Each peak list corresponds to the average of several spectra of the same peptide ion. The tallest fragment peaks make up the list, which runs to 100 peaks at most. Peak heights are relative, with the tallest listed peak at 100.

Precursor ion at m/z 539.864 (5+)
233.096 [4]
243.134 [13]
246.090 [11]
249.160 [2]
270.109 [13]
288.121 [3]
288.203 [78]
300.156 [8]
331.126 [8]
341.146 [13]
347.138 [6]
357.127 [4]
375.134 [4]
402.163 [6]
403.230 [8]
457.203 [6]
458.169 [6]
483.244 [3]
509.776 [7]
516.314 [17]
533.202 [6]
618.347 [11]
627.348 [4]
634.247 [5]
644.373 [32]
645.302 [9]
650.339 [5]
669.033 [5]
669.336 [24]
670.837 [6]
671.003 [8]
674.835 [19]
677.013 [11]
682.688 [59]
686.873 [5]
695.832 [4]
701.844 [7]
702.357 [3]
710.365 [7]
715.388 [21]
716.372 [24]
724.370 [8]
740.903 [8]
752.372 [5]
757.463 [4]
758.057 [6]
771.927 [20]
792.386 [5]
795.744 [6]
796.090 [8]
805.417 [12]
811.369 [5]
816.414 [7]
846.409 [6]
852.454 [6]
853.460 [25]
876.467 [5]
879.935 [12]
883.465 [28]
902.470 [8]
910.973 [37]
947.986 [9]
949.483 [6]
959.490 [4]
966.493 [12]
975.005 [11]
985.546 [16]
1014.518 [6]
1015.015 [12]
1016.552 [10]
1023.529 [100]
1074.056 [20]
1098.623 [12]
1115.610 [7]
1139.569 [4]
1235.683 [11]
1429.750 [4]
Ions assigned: 288.203 y2 +LR | 403.230 y3 +D | 516.314 y4 +L | 644.373 y5 +Q | 757.463 y6 +L | 985.546 y8 +NN | 1098.623 y9 +L | 1235.683 y10 +H | 618.347 y10^2+ | 686.873 y11^2+ +H | 1429.750 y12 +G | 715.388 y12^2+ | 771.927 y13^2+ +I | 853.460 y14^2+ +Y | 910.973 y15^2+ +D | 975.005 y16^2+ +Q | 650.339 y16^3+ | 1023.529 y17^2+ +P | 682.688 y17^3+ | 1074.056 y18^2+ +T | 716.372 y18^3+ | 846.409 y21^3+ +ENM[+15.9949] | 288.121 b3 +ASE | 402.163 b4 +N | 627.348 y5-17 | 902.470 y15-17^2+ | 966.493 y16-17^2+ | 1014.518 y17-18^2+ | 1015.015 y17-17^2+ | 270.109 b3-18 | 811.369 b8-64 | 331.126 internal SEN | 341.146 internal PQD
Peptide: ASENM[+15.9949]TPQDYIGHHLNNLQLDLR - confident, 98%
Chemical formula: C114H179N35O39S
Calculated mass: 2694.2820 Da
Share of listed intensity explained: 64%
Taxon: Escherichia coli

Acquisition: Species of origin: Escherichia coli. Fragmentation by HCD.